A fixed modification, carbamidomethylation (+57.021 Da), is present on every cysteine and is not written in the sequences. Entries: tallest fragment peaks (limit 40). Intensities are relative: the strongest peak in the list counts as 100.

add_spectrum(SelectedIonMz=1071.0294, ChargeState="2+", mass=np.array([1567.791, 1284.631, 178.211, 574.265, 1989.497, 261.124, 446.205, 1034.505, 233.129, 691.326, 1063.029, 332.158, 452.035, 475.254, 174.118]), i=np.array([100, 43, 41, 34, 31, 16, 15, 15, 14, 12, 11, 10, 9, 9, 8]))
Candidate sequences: {"PYANQPSVHITELTDDNVK": "probable, 90%"}
PTMs: none | Formula: C93H145N25O33 | Precursor mass error: +0.3 ppm | Matched intensity: 73% | Measured neutral mass: 2140.044 Da | Order not fixed by the main ion series: P1-Y2, P6-V8, H9-I10, T11-L13, T14-D15, D16-K19
Fragment matches: 475.254 [y4], 691.326 [y6 +TD], 1034.505 [y9 +TEL], 1284.631 [y11 +HI], 1567.791 [y14 +PSV], 261.124 [b2 +PY], 332.158 [b3 +A], 446.205 [b4 +N], 574.265 [b5 +Q], 233.129 [a2]

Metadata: Species listed for the study: Spodoptera frugiperda and Trichoplusia ni. enzyme=trypsin. Note that fragments of known charge are reported as if singly charged.